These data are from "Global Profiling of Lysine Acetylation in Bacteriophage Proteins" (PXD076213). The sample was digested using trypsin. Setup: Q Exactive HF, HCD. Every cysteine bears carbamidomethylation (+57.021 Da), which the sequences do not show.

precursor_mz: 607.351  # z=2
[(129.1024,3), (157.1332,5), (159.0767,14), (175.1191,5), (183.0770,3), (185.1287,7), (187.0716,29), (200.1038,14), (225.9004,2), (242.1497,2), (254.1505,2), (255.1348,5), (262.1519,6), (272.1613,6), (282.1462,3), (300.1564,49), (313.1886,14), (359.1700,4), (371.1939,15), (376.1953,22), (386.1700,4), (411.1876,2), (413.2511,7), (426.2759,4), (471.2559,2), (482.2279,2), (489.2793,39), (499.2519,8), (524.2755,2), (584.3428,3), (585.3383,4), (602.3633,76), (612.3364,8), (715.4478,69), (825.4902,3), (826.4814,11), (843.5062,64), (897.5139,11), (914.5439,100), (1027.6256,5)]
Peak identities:
175.12  y1 +R
262.15  y2 +S
376.20  y3 +N
489.28  y4 +I
602.36  y5 +L
715.45  y6 +I
843.51  y7 +Q
914.54  y8 +A
1027.63  y9 +I
187.07  b2 +DA
300.16  b3 +I
371.19  b4 +A
499.25  b5 +Q
612.34  b6 +I
359.17  y3-NH3
585.34  y5-NH3
825.49  y7-H2O
826.48  y7-NH3
413.25  y7-H2O²⁺
897.51  y8-NH3
282.15  b3-H2O
482.23  b5-NH3
159.08  a2
272.16  a3
471.26  a5
584.34  a6
157.13  internal AI-CO
185.13  internal AI
200.10  internal AQ
242.15  internal QI
313.19  internal IAQ
Call: DAIAQILINSR
Confidence in the match: 99%
Modifications: none; Elemental formula: C52H92N16O17; Theoretical neutral mass: 1212.6826 Da; Precursor neutral mass: 1212.687 Da